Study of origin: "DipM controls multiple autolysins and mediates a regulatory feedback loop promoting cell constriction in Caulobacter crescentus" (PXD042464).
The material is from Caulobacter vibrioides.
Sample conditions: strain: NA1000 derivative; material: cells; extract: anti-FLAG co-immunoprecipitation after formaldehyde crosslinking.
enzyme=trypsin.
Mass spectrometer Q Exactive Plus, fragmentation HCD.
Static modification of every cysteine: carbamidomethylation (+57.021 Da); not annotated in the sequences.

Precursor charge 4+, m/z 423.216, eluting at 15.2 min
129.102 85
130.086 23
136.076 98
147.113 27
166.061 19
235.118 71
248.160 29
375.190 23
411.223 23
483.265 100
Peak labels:
147.113 y1
248.160 y2
411.223 y3
483.265 b9^2+
129.102 y1-H2O
130.086 y1-NH3
136.076 immonium Y
Putative IDs:
* ADVKEHLTAENAYTK (0.90)
Modified residues: none | Theoretical neutral mass: 1688.8370 Da | Share of listed intensity explained: 77% | Cleavages seen: 4 of 14 | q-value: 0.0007 | Protein match: Protease II PtrB (ptrB, A0A0H3C724) | Species: Caulobacter vibrioides | Order not shown by the fragments: A1-A9, E10-A12